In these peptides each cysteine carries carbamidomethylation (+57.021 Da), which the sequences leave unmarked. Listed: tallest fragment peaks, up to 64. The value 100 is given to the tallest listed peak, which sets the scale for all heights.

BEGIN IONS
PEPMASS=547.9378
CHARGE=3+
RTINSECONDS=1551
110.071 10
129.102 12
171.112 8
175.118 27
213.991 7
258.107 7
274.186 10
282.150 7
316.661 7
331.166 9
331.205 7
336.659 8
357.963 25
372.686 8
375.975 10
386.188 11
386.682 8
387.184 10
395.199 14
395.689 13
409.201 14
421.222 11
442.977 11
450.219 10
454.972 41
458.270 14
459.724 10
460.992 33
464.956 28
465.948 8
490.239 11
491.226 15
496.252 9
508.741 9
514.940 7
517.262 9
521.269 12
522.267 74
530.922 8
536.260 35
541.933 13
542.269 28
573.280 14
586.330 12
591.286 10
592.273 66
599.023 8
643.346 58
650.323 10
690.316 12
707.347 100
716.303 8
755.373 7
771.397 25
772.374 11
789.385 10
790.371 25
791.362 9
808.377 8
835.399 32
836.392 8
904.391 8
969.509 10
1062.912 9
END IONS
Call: QELHTPTQGQTM(ox)VR
ID confidence: 0.99
Modified residues: oxidation on M12
Elemental formula: C67H112N22O24S
Theoretical neutral mass: 1640.7941 Da
From protein: UNC5C-like protein (UNC5CL, Q8IV45)
Protein's organism: Homo sapiens
Order taken from the database: Q1-E2, L3-T5, P6-T7
Peak assignments:
- Imm-H, 110.071
- y1, 175.118
- b2, 258.107
- y2, 274.186
- y5-H2O^2, 316.661
- b7-H2O^2, 395.199
- b7-NH3^2, 395.689
- y7-H2O^2, 409.201
- y3, 421.222
- y4-CH4SO, 458.270
- b8-NH3^2, 459.724
- b4-H2O, 490.239
- b4-NH3, 491.226
- y9-NH3^2, 508.741
- y9^2, 517.262
- y4, 522.267
- parent-H2O^3, 541.933
- parent-NH3^3, 542.269
- y5-CH4SO, 586.330
- b5-H2O, 591.286
- b5-NH3, 592.273
- y6-CH4SO, 643.346
- y5, 650.323
- y6-NH3, 690.316
- y6, 707.347
- b7-H2O, 789.385
- b7-NH3, 790.371
- y7, 835.399
- y9-CH4SO, 969.509

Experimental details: Species: Homo sapiens. The peptide ions were fragmented by HCD.